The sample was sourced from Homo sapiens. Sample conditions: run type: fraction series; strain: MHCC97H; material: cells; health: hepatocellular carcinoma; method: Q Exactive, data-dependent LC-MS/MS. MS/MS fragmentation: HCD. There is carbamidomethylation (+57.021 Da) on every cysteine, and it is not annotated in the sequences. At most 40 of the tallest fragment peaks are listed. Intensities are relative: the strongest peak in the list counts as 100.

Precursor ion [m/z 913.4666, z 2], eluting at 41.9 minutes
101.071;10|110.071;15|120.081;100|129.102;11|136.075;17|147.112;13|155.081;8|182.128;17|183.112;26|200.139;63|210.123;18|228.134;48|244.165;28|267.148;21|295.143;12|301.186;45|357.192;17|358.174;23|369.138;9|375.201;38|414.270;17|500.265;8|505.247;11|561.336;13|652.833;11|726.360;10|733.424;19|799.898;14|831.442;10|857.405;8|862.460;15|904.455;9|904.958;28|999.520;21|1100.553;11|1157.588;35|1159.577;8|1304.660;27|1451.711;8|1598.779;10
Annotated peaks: a1 at 101.071, immonium H at 110.071, immonium F at 120.081, y1-H2O at 129.102, y1 at 147.112, int GP at 155.081, a2 at 200.139, b2-H2O at 210.123, b2 at 228.134, y2 at 244.165, int FF-CO at 267.148, int FF at 295.143, y3 at 301.186, b3-H2O at 357.192, b3-NH3 at 358.174, b3 at 375.201, y4 at 414.270, y9++ at 500.265, b4-NH3 at 505.247, y5 at 561.336, y12++ at 652.833, b6 at 726.360, y7 at 733.424, y14++ at 799.898, y8 at 862.460, prec-H2O++ at 904.455, prec-NH3++ at 904.958, y9 at 999.520, y11 at 1157.588, y12 at 1304.660, y13 at 1451.711, y14 at 1598.779
Interpretation: QVFFFGTHETAFLGPK
Assignment confidence: 0.99
Modifications: none
Protein match: Hepatoma-derived growth factor (HDGF, P51858)
Order taken from the database: Q1-V2, T10-A11